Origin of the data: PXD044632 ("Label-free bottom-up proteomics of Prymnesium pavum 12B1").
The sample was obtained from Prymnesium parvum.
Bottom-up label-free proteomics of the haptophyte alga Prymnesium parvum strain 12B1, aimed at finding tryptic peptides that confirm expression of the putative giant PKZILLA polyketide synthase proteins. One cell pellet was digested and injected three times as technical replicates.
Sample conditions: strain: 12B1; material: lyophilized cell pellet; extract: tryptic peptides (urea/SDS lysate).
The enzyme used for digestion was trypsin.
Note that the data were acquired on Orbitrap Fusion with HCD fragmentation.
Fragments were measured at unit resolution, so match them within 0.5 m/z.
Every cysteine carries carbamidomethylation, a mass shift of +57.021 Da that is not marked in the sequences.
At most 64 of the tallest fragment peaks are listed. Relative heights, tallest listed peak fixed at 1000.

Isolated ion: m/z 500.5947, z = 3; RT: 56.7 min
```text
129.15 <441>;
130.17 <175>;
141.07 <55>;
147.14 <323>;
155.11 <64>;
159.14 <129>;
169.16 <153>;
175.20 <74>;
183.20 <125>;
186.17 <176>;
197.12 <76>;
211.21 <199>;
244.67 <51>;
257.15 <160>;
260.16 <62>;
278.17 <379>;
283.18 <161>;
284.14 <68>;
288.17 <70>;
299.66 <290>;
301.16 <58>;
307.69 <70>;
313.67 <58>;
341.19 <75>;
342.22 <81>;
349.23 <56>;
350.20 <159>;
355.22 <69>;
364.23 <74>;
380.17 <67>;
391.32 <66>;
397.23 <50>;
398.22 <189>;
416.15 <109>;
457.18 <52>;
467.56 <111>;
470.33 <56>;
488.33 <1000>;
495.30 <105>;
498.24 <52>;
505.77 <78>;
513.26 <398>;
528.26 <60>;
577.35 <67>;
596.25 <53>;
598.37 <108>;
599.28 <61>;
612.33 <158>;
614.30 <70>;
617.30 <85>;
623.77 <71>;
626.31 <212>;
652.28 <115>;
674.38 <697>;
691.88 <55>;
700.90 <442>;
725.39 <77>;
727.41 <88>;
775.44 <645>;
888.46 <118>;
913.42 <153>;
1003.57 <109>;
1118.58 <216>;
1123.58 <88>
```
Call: VPGKDDITGEPLMK [secure]
Elemental formula: C65H110N16O22S
Calculated mass: 1498.7701 Da
Explained intensity: 56%
Cleavages seen: 13 of 13
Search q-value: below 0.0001
Organism: Prymnesium parvum
Observed mass: 1498.762 Da
Order not shown by the fragments: none
Matched peaks: 147.14 y1; 278.17 y2; 391.32 y3; 488.33 y4; 244.67 y4²⁺; 617.30 y5; 674.38 y6; 775.44 y7; 888.46 y8; 1003.57 y9; 1118.58 y10; 623.77 y11²⁺; 652.28 y12²⁺; 700.90 y13²⁺; 467.56 y13³⁺; 197.12 b2; 612.33 b6; 725.39 b7; 129.15 y1-H2O; 260.16 y2-H2O; 470.33 y4-H2O; 691.88 y13-H2O²⁺; 364.23 b4-H2O; 169.16 a2